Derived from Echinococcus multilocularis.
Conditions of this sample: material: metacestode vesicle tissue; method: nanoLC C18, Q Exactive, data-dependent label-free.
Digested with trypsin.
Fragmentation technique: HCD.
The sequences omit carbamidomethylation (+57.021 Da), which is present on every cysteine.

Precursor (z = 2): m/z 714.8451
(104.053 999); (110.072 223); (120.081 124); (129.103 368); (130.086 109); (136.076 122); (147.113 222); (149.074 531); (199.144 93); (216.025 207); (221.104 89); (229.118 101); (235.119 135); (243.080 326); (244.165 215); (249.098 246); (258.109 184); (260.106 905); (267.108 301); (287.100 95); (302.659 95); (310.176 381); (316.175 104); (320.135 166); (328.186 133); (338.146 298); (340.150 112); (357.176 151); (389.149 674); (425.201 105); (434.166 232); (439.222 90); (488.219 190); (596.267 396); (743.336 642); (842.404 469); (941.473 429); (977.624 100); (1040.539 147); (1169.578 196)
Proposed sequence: MQEVVVFGNDYK [99%]
Monoisotopic mass: 1427.6755 Da
Mass error: +0.1 ppm
Share of listed intensity explained: 73%
Cleavages seen: 9 of 11
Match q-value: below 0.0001
From protein: UDP-glucose 4-epimerase (EmuJ_000984800, A0A068YIL7)
Location: 219-230
Precursor neutral mass: 1427.676 Da
Order not shown by the fragments: M1-Q2, G8-N9
Interpreted peaks:
Imm-M: 104.053
b2: 260.106
b3: 389.149
y6: 743.336
y7: 842.404
y8: 941.473
y5: 596.267
y2: 310.176
y1-H2O: 129.103
b2-NH3: 243.080
int FGND: 434.166
y1: 147.113
y10: 1169.578
b4: 488.219
int QE: 258.109
int QEV: 357.176
y9: 1040.539
int EVV: 328.186
Imm-F: 120.081
Imm-Y: 136.076
y1-NH3: 130.086
y3: 425.201
int EV: 229.118
int GND: 287.100
int VV: 199.144